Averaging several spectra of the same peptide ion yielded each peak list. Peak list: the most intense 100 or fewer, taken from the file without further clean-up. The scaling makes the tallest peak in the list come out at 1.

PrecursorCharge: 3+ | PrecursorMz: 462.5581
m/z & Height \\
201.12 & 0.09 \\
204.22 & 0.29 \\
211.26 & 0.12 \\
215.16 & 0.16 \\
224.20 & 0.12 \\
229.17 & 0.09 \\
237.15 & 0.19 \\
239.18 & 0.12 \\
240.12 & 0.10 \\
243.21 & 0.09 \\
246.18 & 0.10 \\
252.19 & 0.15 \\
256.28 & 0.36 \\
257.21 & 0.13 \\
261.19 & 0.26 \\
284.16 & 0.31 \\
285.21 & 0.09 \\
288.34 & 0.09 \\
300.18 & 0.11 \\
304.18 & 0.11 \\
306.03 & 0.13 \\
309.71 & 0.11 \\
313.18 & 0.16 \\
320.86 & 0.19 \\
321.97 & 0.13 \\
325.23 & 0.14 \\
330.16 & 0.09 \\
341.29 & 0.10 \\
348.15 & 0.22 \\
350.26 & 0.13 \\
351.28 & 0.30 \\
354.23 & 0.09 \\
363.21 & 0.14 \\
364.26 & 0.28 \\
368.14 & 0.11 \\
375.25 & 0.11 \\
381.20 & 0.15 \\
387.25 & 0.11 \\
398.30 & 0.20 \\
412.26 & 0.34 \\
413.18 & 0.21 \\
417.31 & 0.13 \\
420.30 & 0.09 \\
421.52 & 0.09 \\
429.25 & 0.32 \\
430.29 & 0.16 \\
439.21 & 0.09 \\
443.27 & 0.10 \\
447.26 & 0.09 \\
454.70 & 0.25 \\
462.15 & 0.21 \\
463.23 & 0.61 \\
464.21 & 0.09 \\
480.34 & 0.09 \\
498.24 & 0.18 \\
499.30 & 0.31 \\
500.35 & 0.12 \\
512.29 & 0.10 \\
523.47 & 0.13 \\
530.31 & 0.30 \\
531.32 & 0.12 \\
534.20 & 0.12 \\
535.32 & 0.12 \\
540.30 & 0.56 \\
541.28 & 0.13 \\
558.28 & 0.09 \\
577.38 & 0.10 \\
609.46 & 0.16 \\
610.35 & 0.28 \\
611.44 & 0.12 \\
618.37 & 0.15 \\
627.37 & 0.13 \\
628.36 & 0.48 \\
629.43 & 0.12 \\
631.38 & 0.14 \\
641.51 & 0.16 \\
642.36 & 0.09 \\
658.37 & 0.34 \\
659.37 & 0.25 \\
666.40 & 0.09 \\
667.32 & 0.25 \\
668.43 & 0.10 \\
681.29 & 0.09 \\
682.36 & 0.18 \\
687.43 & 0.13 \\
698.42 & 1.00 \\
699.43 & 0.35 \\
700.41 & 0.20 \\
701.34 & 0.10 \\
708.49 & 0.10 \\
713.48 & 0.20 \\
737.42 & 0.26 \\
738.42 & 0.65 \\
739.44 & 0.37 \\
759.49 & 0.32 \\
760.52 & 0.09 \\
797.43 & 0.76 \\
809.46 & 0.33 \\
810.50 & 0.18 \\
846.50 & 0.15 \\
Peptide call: PWQQFAETHNK (confidence 99%)
PTMs: none
Molecular formula: C63H88N18O18
Explained intensity: 19%
Residues whose order the peaks leave open: P1-W2, N10-K11
Marked peaks:
* 243.21 = y2-H2O
* 256.28 = a2
* 261.19 = y2
* 284.16 = b2
* 350.26 = y6++
* 398.30 = y3
* 412.26 = b3
* 499.30 = y4
* 500.35 = y4 isotope
* 540.30 = b4
* 541.28 = b4 isotope
* 628.36 = y5
* 629.43 = y5 isotope
* 687.43 = b5
* 846.50 = y7

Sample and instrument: Sample source (organism): Escherichia coli. Tandem mass spectra were obtained by HCD. Expect fragment mass errors of up to 0.5 m/z.